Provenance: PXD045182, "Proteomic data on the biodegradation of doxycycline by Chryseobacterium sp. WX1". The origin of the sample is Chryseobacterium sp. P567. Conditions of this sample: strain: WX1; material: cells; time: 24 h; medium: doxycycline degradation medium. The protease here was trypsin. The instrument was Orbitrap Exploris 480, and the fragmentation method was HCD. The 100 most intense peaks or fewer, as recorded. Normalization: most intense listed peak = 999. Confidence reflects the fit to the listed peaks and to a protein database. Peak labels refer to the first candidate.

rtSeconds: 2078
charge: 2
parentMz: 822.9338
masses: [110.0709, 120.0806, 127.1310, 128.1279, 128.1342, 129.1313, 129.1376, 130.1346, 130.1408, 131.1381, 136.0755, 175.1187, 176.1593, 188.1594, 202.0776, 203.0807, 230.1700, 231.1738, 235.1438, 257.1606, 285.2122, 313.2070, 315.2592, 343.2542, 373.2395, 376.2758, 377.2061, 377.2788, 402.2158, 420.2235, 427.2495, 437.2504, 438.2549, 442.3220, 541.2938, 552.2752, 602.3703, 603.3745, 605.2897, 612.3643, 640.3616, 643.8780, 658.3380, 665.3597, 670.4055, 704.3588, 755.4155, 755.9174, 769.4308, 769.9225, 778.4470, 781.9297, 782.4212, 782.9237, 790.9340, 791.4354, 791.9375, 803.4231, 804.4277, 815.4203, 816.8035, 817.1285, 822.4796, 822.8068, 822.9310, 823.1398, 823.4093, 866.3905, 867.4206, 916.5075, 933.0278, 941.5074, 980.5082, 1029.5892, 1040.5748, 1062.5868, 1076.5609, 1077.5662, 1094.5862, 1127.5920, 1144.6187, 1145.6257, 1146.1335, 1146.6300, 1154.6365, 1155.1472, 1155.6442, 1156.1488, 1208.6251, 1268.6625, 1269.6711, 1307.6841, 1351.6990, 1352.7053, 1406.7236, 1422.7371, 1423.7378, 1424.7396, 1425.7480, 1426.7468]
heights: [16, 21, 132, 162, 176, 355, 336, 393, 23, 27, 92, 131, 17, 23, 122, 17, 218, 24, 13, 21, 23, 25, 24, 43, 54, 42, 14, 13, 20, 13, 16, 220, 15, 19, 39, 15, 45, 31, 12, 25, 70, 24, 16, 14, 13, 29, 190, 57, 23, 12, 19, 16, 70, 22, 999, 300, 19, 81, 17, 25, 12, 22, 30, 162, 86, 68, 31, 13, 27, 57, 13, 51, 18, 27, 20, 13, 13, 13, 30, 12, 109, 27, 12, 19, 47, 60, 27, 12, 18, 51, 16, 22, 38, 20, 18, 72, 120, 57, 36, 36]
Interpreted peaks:
- y1, 175.1187
- y3, 437.2504
- y4, 552.2752
- y5, 665.3597
- y6, 778.4470
- y7, 941.5074
- y8, 1040.5748
- y10, 1268.6625
- b1, 377.2061
- b3, 605.2897
- b4, 704.3588
- b5, 867.4206
- b6, 980.5082
- b8, 1208.6251
- y2-17, 257.1606
- y3-17, 420.2235
- b2-64, 427.2495
- b3-64, 541.2938
- b4-64, 640.3616
- b5-64, 803.4231
- b6-64, 916.5075
- b7-64, 1029.5892
- b7-17, 1076.5609
- b8-64, 1144.6187
- b9-64, 1307.6841
- prec-64^2, 790.9340
- prec^2, 822.9310
- Imm-Y, 136.0755
- tag ion, 230.1700
- tag reporter, 127.1310
- tag reporter, 128.1279
- tag reporter, 128.1342
- tag reporter, 129.1313
- tag reporter, 129.1376
- tag reporter, 130.1346
- tag reporter, 130.1408
- tag reporter, 131.1381
- tag ion isotope, 231.1738
- y3 isotope, 438.2549
- prec-64^2 isotope, 791.4354
- prec-64^2 2nd isotope, 791.9375
- b5-64 isotope, 804.4277
- b7-17 isotope, 1077.5662
- b8-64 isotope, 1145.6257
- b8-64 2nd isotope, 1146.6300
- y10 isotope, 1269.6711
Call: [TMT6plex]-M[Oxidation]NNVYIIDYVR
Confidence in the match: 99%
Molecular formula: C71[13C]4H118N17[15N]O21S
Error: -0.8 ppm
Bonds covered: 8 of 10
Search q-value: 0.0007